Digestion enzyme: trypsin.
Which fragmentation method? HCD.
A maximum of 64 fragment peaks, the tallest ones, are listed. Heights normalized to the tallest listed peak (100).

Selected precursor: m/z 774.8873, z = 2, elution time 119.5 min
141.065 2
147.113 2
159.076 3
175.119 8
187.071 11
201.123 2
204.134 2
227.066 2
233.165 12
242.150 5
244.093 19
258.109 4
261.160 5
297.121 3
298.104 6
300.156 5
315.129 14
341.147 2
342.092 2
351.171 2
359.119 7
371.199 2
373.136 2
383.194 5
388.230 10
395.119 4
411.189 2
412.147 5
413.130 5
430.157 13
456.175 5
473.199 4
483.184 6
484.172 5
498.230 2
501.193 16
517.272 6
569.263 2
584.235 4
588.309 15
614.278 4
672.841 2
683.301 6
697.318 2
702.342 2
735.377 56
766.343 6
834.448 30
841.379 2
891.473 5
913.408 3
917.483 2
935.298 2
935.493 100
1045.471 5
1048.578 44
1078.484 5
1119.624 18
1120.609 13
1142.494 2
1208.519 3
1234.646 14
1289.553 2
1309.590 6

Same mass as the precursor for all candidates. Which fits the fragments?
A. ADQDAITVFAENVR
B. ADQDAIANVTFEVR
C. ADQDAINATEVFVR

The answer is ADQDAITVFAENVR, option A. Counting the matched b and y ions gives 15 for A, 10 for B and 10 for C.

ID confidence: firm
Peak labels: 159.076: a2, 175.119: y1, 187.071: b2, 201.123: internal TV, 244.093: internal DQ, 297.121: b3-H2O, 298.104: b3-NH3, 300.156: internal DAI, 315.129: b3, 359.119: internal DQD, 388.230: y3, 412.147: b4-H2O, 413.130: b4-NH3, 430.157: b4, 473.199: a5, 483.184: b5-H2O, 484.172: b5-NH3, 501.193: b5, 517.272: y4, 588.309: y5, 614.278: b6, 697.318: b7-H2O, 735.377: y6, 834.448: y7, 917.483: y8-H2O, 935.493: y8, 1048.578: y9, 1119.624: y10, 1234.646: y11